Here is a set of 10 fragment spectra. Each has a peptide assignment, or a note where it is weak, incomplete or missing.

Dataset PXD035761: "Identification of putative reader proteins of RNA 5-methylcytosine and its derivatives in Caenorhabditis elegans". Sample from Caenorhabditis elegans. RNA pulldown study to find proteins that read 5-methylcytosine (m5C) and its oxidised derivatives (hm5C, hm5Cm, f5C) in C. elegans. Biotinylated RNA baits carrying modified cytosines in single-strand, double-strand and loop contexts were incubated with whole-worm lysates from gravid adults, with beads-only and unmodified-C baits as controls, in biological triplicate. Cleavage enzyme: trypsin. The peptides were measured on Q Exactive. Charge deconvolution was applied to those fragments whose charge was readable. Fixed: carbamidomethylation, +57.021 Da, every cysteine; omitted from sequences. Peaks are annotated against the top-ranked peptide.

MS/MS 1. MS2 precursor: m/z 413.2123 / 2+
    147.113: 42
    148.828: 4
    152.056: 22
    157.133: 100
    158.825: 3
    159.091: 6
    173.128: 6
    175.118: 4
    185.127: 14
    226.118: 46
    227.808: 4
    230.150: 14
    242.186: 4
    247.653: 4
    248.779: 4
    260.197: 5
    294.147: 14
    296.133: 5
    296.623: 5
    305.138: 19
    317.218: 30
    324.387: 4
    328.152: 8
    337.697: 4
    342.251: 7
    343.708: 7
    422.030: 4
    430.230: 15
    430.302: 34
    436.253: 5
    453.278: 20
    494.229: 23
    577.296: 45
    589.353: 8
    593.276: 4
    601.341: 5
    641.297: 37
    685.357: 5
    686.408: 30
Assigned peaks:
147.11,y1
294.15,y2
494.23,y4
641.30,y5
185.13,b2
230.15,y2-CH4SO
430.23,y4-CH4SO
577.30,y5-CH4SO
157.13,a2
Plausible peptides:
1. ALFAEM[+15.9949]K	0.55

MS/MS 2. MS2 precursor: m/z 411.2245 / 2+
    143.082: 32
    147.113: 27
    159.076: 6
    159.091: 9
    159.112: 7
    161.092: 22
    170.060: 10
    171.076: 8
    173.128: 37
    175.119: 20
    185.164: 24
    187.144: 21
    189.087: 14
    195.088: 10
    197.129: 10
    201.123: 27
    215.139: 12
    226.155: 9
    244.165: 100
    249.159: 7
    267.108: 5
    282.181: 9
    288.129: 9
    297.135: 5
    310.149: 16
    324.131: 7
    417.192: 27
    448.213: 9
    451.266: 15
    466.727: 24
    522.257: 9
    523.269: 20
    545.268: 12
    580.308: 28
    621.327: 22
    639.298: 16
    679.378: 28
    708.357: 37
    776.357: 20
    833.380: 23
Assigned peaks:
147.11,y1
244.17,y2
522.26,y4
621.33,y5
708.36,y6
201.12,b2
226.16,y2-H2O
282.18,b3-H2O
173.13,a2
Plausible peptides:
1. LSVYDPK	0.95
Elemental formula: C38H60N8O12
Explained intensity: 37%
Residues the ladder does not order: Y4-D5

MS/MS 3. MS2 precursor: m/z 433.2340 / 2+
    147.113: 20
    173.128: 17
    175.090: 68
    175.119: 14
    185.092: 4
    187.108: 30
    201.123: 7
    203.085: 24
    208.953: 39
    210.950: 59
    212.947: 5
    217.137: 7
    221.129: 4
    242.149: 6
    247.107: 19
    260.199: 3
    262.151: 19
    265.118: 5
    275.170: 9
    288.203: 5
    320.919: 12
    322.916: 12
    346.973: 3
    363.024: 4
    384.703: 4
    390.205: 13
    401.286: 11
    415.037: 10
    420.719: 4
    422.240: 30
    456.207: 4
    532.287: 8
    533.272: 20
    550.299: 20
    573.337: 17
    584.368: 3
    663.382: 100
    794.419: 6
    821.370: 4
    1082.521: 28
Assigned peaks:
147.11,y1
275.17,y3
422.24,y4
550.30,y5
663.38,y6
794.42,y7
203.09,b2
201.12,y2-NH3
533.27,y5-NH3
175.09,a2
242.15,int. IQ
Plausible peptides:
1. AMIQFGAK	0.98
Elemental formula: C39H64N10O10S
Explained intensity: 46%
Residues the ladder does not order: G6-A7

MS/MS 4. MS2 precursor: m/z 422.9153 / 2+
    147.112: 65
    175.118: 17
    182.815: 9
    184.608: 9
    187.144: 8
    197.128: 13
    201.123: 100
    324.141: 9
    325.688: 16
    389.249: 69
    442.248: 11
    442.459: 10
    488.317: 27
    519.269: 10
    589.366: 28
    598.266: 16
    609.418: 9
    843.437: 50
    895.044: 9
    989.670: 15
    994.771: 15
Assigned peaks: none
Plausible peptides: no confident match

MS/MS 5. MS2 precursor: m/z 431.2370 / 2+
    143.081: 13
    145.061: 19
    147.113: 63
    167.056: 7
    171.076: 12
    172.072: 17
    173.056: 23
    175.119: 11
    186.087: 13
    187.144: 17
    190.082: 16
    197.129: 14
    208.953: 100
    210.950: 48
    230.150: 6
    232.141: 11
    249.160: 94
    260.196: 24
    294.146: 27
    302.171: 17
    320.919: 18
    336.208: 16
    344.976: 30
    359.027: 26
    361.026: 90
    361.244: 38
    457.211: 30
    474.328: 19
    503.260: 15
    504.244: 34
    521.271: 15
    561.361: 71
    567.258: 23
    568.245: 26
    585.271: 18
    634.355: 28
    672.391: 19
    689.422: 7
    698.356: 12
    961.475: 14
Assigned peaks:
147.11,y1
260.20,y2
361.24,y3
474.33,y4
561.36,y5
689.42,y6
173.06,b2
672.39,y6-NH3
336.21,y6-H2O 2+
145.06,a2
302.17,int. SIT
Plausible peptides:
1. DGQSITLK	0.98
Elemental formula: C36H64N10O14
Explained intensity: 29%
Residues the ladder does not order: D1-G2

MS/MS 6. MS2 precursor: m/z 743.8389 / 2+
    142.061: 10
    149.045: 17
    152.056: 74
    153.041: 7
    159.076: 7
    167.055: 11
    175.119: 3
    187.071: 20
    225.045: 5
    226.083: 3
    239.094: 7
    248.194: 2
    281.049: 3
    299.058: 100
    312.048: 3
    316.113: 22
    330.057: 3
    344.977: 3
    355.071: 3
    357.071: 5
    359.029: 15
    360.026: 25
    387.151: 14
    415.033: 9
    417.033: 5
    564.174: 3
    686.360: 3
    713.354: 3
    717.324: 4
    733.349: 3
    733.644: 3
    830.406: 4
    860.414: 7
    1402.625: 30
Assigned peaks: none
Plausible peptides: not identified

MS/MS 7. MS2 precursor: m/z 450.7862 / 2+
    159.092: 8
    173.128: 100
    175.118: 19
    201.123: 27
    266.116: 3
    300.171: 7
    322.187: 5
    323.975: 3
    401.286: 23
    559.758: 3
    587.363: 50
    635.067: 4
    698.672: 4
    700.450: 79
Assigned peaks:
175.12,y1
401.29,y3
587.36,y4
700.45,y5
201.12,b2
173.13,a2
300.17,int. LW
159.09,imm. W
Plausible peptides:
1. SILWLLR	0.85
Elemental formula: C44H73N11O9
Explained intensity: 93%
Residues the ladder does not order: S1-I2

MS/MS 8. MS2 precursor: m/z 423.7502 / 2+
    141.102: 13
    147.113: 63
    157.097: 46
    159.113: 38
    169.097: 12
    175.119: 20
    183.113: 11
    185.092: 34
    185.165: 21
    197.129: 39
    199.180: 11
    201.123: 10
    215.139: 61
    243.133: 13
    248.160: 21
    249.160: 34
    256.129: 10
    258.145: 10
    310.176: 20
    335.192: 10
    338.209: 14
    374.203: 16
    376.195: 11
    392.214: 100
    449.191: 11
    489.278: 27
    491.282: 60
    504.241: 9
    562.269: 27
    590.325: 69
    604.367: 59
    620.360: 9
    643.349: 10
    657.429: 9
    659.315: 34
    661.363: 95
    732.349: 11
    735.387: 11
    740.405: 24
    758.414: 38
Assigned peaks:
147.11,y1
248.16,y2
335.19,y3
392.21,y4
491.28,y5
604.37,y6
243.13,b2
374.20,y4-H2O
338.21,b3-H2O
215.14,a2
Plausible peptides:
1. EILVGSTK	0.98
Elemental formula: C37H67N9O13
Explained intensity: 37%
Residues the ladder does not order: E1-I2

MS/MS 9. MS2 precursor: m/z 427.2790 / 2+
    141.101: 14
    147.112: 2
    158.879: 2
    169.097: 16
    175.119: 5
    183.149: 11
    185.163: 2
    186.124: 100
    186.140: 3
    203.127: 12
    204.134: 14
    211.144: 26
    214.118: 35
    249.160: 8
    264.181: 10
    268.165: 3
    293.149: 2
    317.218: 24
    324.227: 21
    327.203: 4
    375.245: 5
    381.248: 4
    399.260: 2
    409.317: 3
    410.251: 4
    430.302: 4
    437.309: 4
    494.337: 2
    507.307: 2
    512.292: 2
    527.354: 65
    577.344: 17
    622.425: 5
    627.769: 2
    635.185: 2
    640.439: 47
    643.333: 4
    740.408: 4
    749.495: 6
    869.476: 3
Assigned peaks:
147.11,y1
204.13,y2
317.22,y3
430.30,y4
527.35,y5
264.18,y5 2+
640.44,y6
214.12,b2
327.20,b3
186.12,a2
183.15,int. LP-CO
211.14,int. LP
324.23,int. LPL
381.25,int. PLIG
437.31,int. LPLI
Plausible peptides:
1. NVLPLIGK	0.95
Elemental formula: C40H72N10O10
Explained intensity: 74%
Residues the ladder does not order: N1-V2

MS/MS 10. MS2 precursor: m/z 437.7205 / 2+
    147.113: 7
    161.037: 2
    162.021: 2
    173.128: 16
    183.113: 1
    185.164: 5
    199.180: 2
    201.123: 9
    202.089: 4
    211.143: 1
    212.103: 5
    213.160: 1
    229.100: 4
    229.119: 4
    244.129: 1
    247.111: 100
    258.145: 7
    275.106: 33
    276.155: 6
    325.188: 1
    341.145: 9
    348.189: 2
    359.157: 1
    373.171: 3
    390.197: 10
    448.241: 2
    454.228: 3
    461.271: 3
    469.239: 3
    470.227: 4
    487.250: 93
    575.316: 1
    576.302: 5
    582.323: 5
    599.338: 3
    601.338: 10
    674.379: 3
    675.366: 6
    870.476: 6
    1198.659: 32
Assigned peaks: none
Plausible peptides: unknown